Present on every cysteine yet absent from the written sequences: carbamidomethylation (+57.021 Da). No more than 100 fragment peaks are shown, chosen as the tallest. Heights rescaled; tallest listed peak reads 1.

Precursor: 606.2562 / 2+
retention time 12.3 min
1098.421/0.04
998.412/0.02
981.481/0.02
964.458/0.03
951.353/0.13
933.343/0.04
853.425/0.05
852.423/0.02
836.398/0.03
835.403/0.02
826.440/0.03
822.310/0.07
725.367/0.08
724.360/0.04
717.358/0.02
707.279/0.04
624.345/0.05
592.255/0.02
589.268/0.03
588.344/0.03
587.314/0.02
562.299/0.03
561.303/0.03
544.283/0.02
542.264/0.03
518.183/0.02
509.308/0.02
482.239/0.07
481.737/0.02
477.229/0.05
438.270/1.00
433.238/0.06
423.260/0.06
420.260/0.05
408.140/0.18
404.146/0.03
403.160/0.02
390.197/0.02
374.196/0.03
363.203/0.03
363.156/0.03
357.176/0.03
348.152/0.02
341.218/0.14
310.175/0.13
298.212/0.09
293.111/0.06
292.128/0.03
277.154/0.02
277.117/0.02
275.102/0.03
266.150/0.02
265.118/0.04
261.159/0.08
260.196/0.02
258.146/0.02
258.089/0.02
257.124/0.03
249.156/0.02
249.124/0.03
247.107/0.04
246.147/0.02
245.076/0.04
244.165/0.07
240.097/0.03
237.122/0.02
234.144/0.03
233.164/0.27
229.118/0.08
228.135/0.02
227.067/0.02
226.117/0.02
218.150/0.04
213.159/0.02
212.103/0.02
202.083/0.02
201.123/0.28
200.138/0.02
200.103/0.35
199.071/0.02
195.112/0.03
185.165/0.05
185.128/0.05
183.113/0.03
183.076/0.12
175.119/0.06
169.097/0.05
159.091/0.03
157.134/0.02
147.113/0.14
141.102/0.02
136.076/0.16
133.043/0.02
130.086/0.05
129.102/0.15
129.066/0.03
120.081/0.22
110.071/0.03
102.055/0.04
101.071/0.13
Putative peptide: LFEDDDSNEK 99%
PTMs: none
Elemental formula: C50H74N12O23
Theoretical neutral mass: 1210.4990 Da
Intensity explained: 22%
Bonds covered: 8 of 9
From protein: 17S U2 SnRNP complex component HTATSF1 (HTATSF1, O43719)
Position in protein: 696-705
Measured neutral mass: 1210.498 Da
Stretches of unproven order: N8-E9
Peak labels: 102.055 -> imm. E, 120.081 -> imm. F, 129.102 -> y(1)-H2O, 130.086 -> y(1)-NH3, 147.113 -> y(1), 233.164 -> a(2), 258.146 -> y(2)-H2O, 261.159 -> b(2), 390.197 -> b(3), 477.229 -> y(4), 592.255 -> y(5), 707.279 -> y(6), 822.310 -> b(7), 933.343 -> y(8)-H2O, 951.353 -> y(8), 1098.421 -> y(9)

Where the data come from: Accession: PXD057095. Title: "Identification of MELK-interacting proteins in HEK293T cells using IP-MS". Sample: Homo sapiens. Sample conditions: strain: HEK293T; material: cell lysate; extract: anti-FLAG immunoprecipitate, 3×FLAG peptide eluate; time: 48 h after transfection. The enzyme used for digestion was trypsin. Note that the data were acquired on Q Exactive HF with HCD fragmentation.